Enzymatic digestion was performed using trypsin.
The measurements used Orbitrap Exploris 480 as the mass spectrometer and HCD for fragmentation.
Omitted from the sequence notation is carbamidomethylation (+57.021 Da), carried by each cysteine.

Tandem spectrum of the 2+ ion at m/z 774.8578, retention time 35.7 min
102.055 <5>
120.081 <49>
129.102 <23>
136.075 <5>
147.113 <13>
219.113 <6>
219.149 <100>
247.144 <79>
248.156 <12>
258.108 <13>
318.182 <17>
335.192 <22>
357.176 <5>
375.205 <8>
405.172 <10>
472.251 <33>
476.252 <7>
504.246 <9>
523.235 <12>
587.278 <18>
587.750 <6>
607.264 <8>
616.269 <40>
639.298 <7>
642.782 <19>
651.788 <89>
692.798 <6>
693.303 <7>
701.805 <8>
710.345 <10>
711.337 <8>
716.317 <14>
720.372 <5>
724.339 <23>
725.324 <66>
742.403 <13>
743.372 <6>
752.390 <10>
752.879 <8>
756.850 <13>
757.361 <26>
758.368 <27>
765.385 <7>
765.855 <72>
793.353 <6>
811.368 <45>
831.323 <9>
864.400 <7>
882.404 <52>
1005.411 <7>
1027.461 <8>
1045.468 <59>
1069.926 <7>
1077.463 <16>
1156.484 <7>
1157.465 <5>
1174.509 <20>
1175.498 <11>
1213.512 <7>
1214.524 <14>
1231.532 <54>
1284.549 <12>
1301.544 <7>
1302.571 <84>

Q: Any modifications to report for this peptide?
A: Negative.

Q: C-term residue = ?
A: K, lysine.

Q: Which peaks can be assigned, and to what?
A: y1 +K = 147.113 | y3 +ST = 335.192 | y4 +H = 472.251 | y5 +D = 587.278 | y6 +H = 724.339 | y7 +S = 811.368 | y8 +A = 882.404 | y9 +Y = 1045.468 | y9++ = 523.235 | y10 +E = 1174.509 | y11 +G = 1231.532 | y11++ = 616.269 | y12 +A = 1302.571 | y12++ = 651.788 | y13++ +F = 725.324 | b2 +VF = 247.144 | b3 +A = 318.182 | b4 +G = 375.205 | b5 +E = 504.246 | b10 = 1077.463 | b11 +H = 1214.524 | b12 +S = 1301.544 | b13++ +T = 701.805 | y1-H2O = 129.102 | y7-H2O = 793.353 | y8-H2O = 864.400 | y9-H2O = 1027.461 | y11-H2O = 1213.512 | y11-H2O++ = 607.264 | y12-H2O = 1284.549 | y12-H2O++ = 642.782 | y13-H2O++ = 716.317 | b13-H2O++ = 692.798 | a2 = 219.149 | a5 = 476.252 | parent-H2O++ = 765.855 | internal-FA = 219.113 | internal-AGE = 258.108 | Imm-E = 102.055 | Imm-F = 120.081 | Imm-Y = 136.075 | b13-H2O++ M+1 = 693.303

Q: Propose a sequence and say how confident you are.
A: VFAGEYASHDHSTK
Probability: 0.99

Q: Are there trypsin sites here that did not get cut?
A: Count: 0.

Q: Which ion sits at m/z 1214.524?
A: m/z 1214.524 is due to b11, that is, the first 11 residues (VFAGEYASHDH), charge 1+.

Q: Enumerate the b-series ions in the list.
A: b2, b3, b4, b5, b10, b11, b12 and b13.

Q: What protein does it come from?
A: non-reducing end alpha-L-arabinofuranosidase (BILFYP9_02703, A0A6N2VLK6, Bacteroides intestinalis), residues 448 to 461; the same sequence is also encoded elsewhere (other genes: 7).